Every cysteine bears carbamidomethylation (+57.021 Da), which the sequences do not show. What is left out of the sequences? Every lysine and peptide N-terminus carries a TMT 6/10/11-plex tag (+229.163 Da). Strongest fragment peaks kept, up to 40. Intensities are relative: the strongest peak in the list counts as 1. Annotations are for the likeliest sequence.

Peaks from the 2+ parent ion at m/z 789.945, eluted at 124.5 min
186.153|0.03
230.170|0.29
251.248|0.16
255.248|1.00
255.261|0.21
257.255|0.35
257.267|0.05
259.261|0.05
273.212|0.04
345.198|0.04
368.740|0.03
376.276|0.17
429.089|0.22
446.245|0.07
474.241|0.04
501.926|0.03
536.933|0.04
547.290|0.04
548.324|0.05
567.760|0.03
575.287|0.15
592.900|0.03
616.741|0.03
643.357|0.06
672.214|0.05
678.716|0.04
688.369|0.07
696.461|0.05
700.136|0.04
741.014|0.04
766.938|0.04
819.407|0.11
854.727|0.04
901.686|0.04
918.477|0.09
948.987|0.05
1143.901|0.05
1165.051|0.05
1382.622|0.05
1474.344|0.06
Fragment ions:
  230.170 whole tag
  376.276 y1
  575.287 b3
  819.407 b5
  918.477 b6
  446.245 a2
  688.369 b4
  548.324 y3
  474.241 b2
  345.198 b1
  547.290 a3
Call: DETIMVLGDK (99%)
PTMs: only the fixed ones; Theoretical neutral mass: 1577.8740 Da; Matched intensity: 28%; Bonds covered: 8 of 9; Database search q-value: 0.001; Neutral mass: 1577.875 Da

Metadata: Species: Cyprinodon variegatus. Recorded for this sample: run type: fraction series; material: liver; sex: male; TMT mix: 5 ethinyl estradiol 100 ng/L pools and 5 solvent control (DMSO) pools; time: 7 days exposure. enzyme=trypsin. These spectra were measured on LTQ Orbitrap Elite.